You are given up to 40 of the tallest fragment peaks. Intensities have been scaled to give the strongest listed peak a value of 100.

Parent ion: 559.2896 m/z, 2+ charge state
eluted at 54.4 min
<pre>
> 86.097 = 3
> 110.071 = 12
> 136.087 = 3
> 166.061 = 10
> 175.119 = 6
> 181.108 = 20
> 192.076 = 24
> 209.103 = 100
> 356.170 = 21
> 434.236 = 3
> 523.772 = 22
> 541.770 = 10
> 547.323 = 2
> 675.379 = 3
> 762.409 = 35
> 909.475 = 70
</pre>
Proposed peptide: AHFSQITSAR - 85%; else AHFSQLTSAR - 10%
The sequence fits with Ile and with Leu.
Mods: none; Chemical formula: C48H76N16O15; Calculated mass: 1116.5676 Da; Mass error: -2.6 ppm; Intensity explained: 86%; Precursor neutral mass: 1116.565 Da
Peak labels (best match):
<pre>
> 86.097 = 3 imm(L/I)
> 110.071 = 12 imm(H)
> 136.087 = 3 none
> 166.061 = 10 none
> 175.119 = 6 y1
> 181.108 = 20 a2
> 192.076 = 24 none
> 209.103 = 100 b2
> 356.170 = 21 b3
> 434.236 = 3 y4
> 523.772 = 22 y9²⁺
> 541.770 = 10 none
> 547.323 = 2 y5
> 675.379 = 3 y6
> 762.409 = 35 y7
> 909.475 = 70 y8
</pre>

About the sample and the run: Sample source (organism): Pseudomonas putida KT2440. Sample details: strain: PaW85 (KT2440 isogenic); material: whole cells; genotype: rluA deletion; medium: M9 glucose + casamino acids; time: mid-log phase. The enzyme used for digestion was trypsin. Tandem mass spectra were obtained on LTQ Orbitrap XL.